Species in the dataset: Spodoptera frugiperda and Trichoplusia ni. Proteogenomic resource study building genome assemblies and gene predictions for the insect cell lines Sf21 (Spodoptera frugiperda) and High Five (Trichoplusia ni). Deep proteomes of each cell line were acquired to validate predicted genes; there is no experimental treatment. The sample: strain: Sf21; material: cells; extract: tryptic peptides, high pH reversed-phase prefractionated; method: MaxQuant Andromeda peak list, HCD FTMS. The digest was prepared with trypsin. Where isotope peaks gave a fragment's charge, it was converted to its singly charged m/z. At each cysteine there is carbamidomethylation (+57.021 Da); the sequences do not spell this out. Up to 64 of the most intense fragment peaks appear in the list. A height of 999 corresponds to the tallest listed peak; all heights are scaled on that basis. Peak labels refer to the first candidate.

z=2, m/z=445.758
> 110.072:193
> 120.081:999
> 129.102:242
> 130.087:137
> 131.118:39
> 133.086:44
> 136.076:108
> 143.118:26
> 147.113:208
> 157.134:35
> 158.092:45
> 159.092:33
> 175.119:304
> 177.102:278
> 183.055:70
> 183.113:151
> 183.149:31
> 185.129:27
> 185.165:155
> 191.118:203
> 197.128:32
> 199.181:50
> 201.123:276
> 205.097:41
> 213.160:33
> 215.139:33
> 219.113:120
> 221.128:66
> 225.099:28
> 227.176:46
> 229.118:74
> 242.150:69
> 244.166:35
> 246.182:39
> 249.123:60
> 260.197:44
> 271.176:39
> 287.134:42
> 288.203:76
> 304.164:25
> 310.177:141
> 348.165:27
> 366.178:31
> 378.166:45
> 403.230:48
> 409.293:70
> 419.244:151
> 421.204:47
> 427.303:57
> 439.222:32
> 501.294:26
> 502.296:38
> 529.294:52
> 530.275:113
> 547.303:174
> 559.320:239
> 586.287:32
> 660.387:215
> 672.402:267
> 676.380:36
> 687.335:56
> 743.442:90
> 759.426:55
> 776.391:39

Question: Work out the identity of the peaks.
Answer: 175.119 (y1+) | 304.164 (y2+) | 403.230 (y3+) | 502.296 (y4+) | 559.320 (y5+) | 672.402 (y6+) | 743.442 (y7+) | 219.113 (b2+) | 158.092 (y1-NH3+) | 287.134 (y2-NH3+) | 191.118 (a2+) | 242.150 (internal-ALG) | 120.081 (imm. F)

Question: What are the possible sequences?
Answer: FALGVVER - 99%

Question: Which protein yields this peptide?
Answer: Trifunctional purine biosynthetic protein adenosine-3 (LOC118268814, A0A9R0F2U1, Spodoptera frugiperda), residues 959 to 966; it is shared, with other genes numbering 3.

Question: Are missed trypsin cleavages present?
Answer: It has none.